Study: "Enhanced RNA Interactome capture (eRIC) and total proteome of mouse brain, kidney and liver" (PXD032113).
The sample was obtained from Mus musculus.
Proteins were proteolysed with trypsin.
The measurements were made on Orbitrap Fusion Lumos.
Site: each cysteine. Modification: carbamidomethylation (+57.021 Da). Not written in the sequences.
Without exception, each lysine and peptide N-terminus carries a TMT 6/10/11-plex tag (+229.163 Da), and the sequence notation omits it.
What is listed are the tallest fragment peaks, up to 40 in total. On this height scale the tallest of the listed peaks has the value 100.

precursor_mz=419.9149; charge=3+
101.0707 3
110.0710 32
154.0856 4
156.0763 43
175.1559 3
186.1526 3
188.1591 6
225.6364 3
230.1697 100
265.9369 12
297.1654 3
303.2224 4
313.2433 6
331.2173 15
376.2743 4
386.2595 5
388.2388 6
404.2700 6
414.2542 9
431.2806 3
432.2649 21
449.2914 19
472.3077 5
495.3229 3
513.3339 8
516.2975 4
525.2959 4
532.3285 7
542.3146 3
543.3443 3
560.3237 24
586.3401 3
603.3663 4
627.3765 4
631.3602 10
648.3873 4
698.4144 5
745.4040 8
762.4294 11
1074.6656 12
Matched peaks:
y1: 156.08
y2: 513.33
y3: 627.38
y4: 698.41
b1: 331.22
b2: 432.26
b3: 560.32
b4: 631.36
b5: 745.40
y2-H2O: 495.32
b2-H2O: 414.25
b3-H2O: 542.31
a1: 303.22
a2: 404.27
a3: 532.33
a4: 603.37
internal NK: 472.31
internal ANK: 543.34
Imm-Q: 101.07
Imm-H: 110.07
tag ion: 230.17
Peptide candidates:
- TTQANKH, 99%
Molecular formula: C48[13C]8H94N14[15N]2O16; Calculated monoisotopic mass: 1256.7243 Da; Error: -1.1 ppm; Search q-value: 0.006; Protein match: Ribonuclease pancreatic (RNASE1, P61823); Taxon: Bos taurus